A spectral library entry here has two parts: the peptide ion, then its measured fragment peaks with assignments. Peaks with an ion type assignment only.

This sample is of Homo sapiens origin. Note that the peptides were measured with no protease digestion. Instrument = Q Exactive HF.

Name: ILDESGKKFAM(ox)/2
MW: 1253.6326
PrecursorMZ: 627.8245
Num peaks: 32
102.06 5 imm(E)
166.05 36 y_1
173.09 4 y_2-CH4SO
186.12 10 int. GK
199.18 100 a_2
201.12 5 int. LD-CO
217.08 11 int. ES
227.18 31 b_2
229.12 11 int. LD
237.09 13 y_2
245.08 9 int. DE
273.16 8 int. SGK
342.20 15 b_3
360.70 3 y_7-CH4SO²⁺
392.70 6 y_7²⁺
448.22 4 y_8-H2O²⁺
457.23 4 y_8²⁺
482.74 9 y_9-CH4SO²⁺
512.25 13 y_4
514.74 22 y_9²⁺
539.28 6 y_10-CH4SO²⁺
571.28 18 y_10²⁺
595.83 8 p-CH4SO²⁺
633.37 4 y_6-CH4SO
697.37 15 y_6
720.40 7 y_7-CH4SO
784.40 17 y_7
895.44 5 y_8-H2O
913.44 7 y_8
964.47 10 y_9-CH4SO
1011.44 4 y_9-NH3
1028.48 25 y_9
Assignment confidence: 0.99